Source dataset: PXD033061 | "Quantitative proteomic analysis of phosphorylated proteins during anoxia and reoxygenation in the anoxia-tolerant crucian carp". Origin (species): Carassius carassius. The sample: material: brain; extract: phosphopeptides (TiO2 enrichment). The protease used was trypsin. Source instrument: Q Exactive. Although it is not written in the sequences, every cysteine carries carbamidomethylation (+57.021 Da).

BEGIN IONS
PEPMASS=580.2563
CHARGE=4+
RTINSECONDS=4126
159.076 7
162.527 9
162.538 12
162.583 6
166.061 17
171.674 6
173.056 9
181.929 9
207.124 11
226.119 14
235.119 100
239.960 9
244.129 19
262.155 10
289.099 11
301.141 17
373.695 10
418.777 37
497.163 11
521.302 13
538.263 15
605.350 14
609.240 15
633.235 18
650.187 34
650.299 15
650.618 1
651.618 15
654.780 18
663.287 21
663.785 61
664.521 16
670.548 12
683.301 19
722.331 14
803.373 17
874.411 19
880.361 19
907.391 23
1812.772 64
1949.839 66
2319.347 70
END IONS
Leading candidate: DGVPHMADGLCQYAHQYNNK
P(correct): 90%
PTMs: only the fixed ones | Formula: C98H144N30O32S2 | Intensity explained: 30% | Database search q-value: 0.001 | Protein match: Zinc finger FYVE domain-containing protein 1-like (LOC113058300, A0A6P6LBC8) | Neutral mass: 2316.996 Da | Residues whose order the peaks leave open: D1-G2, V3-P4, M6-G9, C11-Y13, H15-Q16, Y17-K20
Identified fragments:
y16 1949.839
y15 1812.772
y10(2+) 663.287
b9 880.361
a3 244.129
y7 874.411
y10-17(2+) 654.780
y6 803.373
y4 538.263
b2 173.056
y16(3+) 650.618